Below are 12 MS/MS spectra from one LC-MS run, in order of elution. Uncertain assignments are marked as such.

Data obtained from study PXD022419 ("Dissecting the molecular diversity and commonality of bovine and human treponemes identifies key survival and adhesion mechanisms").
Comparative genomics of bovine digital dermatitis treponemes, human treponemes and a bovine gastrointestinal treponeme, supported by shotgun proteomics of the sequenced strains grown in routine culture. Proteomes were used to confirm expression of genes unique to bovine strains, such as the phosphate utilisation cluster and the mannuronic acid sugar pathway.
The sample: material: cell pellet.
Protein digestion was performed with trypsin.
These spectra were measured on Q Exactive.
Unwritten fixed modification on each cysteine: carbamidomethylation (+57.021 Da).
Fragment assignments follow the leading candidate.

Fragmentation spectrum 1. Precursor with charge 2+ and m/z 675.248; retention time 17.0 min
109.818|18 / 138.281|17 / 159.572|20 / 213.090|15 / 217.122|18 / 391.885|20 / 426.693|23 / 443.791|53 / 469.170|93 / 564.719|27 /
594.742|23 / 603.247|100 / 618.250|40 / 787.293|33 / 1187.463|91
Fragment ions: no assignments
Best match: unidentified

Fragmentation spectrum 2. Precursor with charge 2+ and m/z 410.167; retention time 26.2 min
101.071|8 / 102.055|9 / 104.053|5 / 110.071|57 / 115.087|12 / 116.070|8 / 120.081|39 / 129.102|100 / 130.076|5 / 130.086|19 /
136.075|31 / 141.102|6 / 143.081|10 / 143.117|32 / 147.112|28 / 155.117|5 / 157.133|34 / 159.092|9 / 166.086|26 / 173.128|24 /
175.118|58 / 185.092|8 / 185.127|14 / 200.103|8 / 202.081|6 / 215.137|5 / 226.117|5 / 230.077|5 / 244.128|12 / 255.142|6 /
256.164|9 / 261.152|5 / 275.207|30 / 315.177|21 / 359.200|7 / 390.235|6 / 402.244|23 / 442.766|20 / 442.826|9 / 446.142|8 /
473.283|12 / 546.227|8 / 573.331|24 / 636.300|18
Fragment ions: no assignments
Best match: unidentified

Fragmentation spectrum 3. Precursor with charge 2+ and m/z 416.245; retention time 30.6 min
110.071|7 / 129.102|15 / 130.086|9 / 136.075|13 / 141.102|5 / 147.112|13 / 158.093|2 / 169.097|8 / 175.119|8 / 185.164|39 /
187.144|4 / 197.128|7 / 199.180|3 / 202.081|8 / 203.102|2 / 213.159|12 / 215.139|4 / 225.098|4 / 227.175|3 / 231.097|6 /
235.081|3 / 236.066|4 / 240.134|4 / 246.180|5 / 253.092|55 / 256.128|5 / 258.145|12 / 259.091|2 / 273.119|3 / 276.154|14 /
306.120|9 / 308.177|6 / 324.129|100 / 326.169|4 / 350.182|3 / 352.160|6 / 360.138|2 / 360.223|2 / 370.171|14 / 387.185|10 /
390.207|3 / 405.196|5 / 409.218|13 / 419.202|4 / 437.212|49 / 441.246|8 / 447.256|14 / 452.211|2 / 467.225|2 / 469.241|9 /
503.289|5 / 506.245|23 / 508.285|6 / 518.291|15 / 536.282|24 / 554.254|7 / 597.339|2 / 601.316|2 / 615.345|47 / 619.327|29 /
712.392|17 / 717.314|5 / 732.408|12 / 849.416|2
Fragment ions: y1 +K = 147.112; y2 +E = 276.154; y3 +E = 405.196; y4 +T = 506.245; y5 +I = 619.327; y6 +L = 732.408; b2 +VL = 213.159; y1-H2O = 129.102; y1-NH3 = 130.086; y2-H2O = 258.145; y3-H2O = 387.185; y5-H2O = 601.316; a2 = 185.164; internal TEE = 360.138
Best match: VLITEEK (99%)
Monoisotopic mass: 830.4749 Da | From protein: VWFA domain-containing protein (HMPREF9195_01619, A0AA87TEM4)
Likely also present: DHAIVPPASNVK/3 at m/z 416.56, with y2 = 246.180; b2 = 253.092; b3 = 324.129; y3 = 360.223; b4 = 437.212; y4 = 447.256; y5 = 518.291; b5 = 536.282; y6 = 615.345; y7 = 712.392

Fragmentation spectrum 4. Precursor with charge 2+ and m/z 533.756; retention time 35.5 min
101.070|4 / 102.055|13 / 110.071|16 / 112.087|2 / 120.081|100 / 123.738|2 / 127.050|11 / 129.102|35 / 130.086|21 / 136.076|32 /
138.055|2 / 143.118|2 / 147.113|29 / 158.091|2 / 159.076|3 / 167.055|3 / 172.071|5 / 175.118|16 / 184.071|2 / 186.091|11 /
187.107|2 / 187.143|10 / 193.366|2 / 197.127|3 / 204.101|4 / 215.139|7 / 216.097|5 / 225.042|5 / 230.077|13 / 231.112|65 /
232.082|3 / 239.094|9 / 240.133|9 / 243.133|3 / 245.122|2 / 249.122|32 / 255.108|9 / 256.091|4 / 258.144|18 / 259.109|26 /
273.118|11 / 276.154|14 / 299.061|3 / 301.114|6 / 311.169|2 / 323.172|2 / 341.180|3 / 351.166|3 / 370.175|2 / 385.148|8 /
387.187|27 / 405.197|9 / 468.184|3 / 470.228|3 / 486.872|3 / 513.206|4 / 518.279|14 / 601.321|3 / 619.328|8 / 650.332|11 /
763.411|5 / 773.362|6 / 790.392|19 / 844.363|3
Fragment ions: y1 +K = 147.113; y2 +E = 276.154; y4 +EI = 518.279; y5 +T = 619.328; y1-H2O = 129.102; y1-NH3 = 130.086; y2-H2O = 258.144; y5-H2O = 601.321; a2 = 159.076; immonium E = 102.055; immonium F = 120.081
Best match: ADFNTEIEK (65%)

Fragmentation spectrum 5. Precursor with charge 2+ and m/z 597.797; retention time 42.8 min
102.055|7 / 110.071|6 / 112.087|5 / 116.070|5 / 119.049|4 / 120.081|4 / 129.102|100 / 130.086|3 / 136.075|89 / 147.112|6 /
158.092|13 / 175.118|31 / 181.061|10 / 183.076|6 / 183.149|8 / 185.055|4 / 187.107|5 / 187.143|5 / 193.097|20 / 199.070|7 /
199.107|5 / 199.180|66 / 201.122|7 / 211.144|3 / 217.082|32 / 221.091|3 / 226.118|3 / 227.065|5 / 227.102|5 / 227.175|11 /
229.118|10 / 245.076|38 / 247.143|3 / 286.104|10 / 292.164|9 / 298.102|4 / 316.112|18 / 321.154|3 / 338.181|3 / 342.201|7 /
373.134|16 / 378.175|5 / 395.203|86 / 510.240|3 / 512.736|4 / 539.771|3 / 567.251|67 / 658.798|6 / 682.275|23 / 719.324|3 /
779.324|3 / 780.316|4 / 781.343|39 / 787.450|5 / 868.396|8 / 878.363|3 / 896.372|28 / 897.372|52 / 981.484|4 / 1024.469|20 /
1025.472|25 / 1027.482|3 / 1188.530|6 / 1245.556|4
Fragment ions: no assignments
Best match: unidentified

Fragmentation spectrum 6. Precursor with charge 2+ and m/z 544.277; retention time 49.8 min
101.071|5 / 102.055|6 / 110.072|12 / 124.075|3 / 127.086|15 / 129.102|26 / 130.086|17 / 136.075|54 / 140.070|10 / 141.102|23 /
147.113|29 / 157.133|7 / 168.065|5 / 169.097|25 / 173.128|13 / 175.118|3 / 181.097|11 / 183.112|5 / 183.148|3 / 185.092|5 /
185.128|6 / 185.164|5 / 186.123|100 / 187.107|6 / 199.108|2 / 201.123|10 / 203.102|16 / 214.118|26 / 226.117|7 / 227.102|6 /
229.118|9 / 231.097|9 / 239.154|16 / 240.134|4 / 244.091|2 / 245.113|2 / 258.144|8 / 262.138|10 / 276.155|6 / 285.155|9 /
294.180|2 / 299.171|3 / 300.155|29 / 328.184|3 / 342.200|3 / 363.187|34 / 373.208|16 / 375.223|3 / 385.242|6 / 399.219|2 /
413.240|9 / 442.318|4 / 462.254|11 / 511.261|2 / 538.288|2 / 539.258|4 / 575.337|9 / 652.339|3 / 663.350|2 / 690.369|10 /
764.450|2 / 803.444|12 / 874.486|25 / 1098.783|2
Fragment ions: no assignments
Best match: no reliable match

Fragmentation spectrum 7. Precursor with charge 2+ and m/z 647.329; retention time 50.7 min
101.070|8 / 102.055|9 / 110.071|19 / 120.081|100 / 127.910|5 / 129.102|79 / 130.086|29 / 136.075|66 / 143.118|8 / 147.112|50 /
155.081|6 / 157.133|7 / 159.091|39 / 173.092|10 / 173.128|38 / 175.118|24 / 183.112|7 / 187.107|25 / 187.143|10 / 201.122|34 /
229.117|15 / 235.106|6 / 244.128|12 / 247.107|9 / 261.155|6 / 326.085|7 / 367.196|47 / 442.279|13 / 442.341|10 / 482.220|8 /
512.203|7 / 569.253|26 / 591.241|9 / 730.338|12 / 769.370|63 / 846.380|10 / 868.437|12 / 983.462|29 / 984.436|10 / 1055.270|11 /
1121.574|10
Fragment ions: no assignments
Best match: unknown

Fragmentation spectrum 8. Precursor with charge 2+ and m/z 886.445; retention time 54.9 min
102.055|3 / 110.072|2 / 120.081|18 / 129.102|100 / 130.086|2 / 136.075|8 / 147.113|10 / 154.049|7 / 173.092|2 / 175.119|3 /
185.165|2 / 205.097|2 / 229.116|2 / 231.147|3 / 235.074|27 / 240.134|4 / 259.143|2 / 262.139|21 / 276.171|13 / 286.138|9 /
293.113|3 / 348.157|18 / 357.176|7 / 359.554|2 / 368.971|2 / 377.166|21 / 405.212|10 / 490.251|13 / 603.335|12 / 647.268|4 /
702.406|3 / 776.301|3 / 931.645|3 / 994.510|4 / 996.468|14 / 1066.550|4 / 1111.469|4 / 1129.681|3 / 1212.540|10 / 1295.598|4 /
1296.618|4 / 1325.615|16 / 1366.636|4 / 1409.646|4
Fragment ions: no assignments
Best match: no peptide assigned
Several fragments fit a peptide of similar m/z: FKEATEAYEVLIDDK/2 at m/z 885.94, with y1 = 147.113; y2 = 262.139; b2 = 276.171; y3 = 377.166; b3 = 405.212; y4 = 490.251; y5 = 603.335; y6 = 702.406; y8 = 994.510

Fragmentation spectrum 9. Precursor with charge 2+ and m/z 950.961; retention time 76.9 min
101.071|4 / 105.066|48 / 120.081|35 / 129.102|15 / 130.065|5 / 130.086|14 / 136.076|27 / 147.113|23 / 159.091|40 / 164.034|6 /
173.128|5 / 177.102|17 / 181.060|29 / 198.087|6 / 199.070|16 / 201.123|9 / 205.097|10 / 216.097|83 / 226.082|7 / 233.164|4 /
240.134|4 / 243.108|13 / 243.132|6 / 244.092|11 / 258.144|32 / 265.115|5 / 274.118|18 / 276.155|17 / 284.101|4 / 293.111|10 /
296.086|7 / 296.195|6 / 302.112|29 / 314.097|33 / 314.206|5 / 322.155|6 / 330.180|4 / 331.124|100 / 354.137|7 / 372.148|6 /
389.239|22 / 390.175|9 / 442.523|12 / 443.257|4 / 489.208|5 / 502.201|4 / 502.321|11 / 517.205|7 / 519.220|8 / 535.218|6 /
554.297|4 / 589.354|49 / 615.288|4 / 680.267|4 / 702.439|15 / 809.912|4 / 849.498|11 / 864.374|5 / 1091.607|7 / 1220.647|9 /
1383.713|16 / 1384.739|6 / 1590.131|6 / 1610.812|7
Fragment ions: no assignments
Best match: no reliable match

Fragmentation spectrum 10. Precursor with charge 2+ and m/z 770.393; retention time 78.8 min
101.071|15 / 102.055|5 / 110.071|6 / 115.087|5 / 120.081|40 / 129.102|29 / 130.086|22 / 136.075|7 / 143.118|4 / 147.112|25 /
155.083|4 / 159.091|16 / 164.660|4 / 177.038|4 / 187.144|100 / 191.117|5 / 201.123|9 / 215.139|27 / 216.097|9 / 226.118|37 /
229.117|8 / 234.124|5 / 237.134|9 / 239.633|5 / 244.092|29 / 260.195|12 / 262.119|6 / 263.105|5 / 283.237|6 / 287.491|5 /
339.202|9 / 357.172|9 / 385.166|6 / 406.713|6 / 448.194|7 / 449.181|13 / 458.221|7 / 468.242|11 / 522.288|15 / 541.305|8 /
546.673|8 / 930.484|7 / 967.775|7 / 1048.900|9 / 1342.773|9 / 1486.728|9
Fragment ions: y1 +K = 147.112; y2 +I = 260.195; y4 +FD = 522.288; b2 +TL = 215.139; b4 +NE = 458.221; y1-H2O = 129.102; y1-NH3 = 130.086; a2 = 187.144; internal DI-CO = 201.123; internal NE-CO = 216.097; internal DI = 229.117; internal NF-CO = 234.124; internal NE = 244.092; internal NF = 262.119; internal NFW = 448.194; internal WFD = 449.181; immonium E = 102.055; immonium F = 120.081; immonium W = 159.091
Best match: TLNEINFWFDIK (75%)

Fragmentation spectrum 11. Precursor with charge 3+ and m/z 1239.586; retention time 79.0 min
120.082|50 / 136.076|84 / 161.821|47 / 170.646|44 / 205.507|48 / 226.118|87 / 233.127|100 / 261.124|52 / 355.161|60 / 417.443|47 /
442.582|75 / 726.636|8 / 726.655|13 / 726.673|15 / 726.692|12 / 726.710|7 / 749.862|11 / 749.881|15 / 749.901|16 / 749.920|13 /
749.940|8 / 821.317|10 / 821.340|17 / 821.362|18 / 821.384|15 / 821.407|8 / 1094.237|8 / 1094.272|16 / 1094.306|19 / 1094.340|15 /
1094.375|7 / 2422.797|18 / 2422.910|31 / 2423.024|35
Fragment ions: no assignments
Best match: unidentified

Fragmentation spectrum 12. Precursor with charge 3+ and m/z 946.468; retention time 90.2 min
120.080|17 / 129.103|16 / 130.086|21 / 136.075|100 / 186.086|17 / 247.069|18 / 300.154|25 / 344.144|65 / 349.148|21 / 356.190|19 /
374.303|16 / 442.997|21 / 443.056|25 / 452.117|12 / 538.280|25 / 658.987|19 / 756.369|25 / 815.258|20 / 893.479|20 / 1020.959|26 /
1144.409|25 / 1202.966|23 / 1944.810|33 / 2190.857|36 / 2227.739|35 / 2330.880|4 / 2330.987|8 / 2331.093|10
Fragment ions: y4 = 538.280; y8 = 893.479; b3 +IDD = 344.144; b7 = 756.369; y1-H2O = 129.103; y1-NH3 = 130.086; internal GGA = 186.086; internal LDA = 300.154; internal NYA = 349.148; internal AGIN = 356.190; immonium Y = 136.075
Best match: IDDLLDALIDGGAADGNYAAGINAYIDK (60%)